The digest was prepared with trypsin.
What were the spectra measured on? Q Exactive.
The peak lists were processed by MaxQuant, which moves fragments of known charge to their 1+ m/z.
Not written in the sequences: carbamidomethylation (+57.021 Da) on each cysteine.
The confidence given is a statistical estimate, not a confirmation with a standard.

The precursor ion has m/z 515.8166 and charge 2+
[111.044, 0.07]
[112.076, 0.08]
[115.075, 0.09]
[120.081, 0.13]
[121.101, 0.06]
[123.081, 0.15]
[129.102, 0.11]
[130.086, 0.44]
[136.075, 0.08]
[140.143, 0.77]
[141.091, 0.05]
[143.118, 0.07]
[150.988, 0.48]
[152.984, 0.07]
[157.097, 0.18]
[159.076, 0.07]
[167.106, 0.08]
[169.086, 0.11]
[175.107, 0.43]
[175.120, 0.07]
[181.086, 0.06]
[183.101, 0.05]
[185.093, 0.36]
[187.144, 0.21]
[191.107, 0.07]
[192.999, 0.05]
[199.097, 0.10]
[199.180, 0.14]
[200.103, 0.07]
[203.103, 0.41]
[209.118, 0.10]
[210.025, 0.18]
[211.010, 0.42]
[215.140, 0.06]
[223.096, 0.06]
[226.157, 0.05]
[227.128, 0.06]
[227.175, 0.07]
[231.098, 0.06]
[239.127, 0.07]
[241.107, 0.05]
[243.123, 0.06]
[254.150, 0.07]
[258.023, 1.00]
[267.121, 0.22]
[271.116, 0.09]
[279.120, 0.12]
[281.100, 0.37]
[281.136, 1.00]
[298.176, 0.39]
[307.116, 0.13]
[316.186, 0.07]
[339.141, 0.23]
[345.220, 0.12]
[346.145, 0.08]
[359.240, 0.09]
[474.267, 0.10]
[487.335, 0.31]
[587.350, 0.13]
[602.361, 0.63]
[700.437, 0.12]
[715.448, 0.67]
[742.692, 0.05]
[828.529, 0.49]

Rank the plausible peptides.
TTLLDAIRK
Conf.: confident, 98%

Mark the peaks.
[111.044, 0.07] n/a
[112.076, 0.08] n/a
[115.075, 0.09] n/a
[120.081, 0.13] n/a
[121.101, 0.06] n/a
[123.081, 0.15] n/a
[129.102, 0.11] y1-H2O+
[130.086, 0.44] y1-NH3+
[136.075, 0.08] n/a
[140.143, 0.77] n/a
[141.091, 0.05] n/a
[143.118, 0.07] n/a
[150.988, 0.48] n/a
[152.984, 0.07] n/a
[157.097, 0.18] n/a
[159.076, 0.07] n/a
[167.106, 0.08] n/a
[169.086, 0.11] n/a
[175.107, 0.43] a2+
[175.120, 0.07] n/a
[181.086, 0.06] n/a
[183.101, 0.05] n/a
[185.093, 0.36] b2-H2O+
[187.144, 0.21] n/a
[191.107, 0.07] n/a
[192.999, 0.05] n/a
[199.097, 0.10] n/a
[199.180, 0.14] n/a
[200.103, 0.07] n/a
[203.103, 0.41] b2+
[209.118, 0.10] n/a
[210.025, 0.18] n/a
[211.010, 0.42] n/a
[215.140, 0.06] n/a
[223.096, 0.06] n/a
[226.157, 0.05] n/a
[227.128, 0.06] n/a
[227.175, 0.07] n/a
[231.098, 0.06] n/a
[239.127, 0.07] n/a
[241.107, 0.05] n/a
[243.123, 0.06] n/a
[254.150, 0.07] n/a
[258.023, 1.00] n/a
[267.121, 0.22] n/a
[271.116, 0.09] n/a
[279.120, 0.12] n/a
[281.100, 0.37] n/a
[281.136, 1.00] n/a
[298.176, 0.39] b3-H2O+
[307.116, 0.13] n/a
[316.186, 0.07] b3+
[339.141, 0.23] n/a
[345.220, 0.12] n/a
[346.145, 0.08] n/a
[359.240, 0.09] n/a
[474.267, 0.10] n/a
[487.335, 0.31] y4+
[587.350, 0.13] n/a
[602.361, 0.63] y5+
[700.437, 0.12] n/a
[715.448, 0.67] y6+
[742.692, 0.05] n/a
[828.529, 0.49] y7+

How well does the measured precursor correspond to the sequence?
Taking 515.8164 as the calculated m/z, the error equals +0.4 ppm.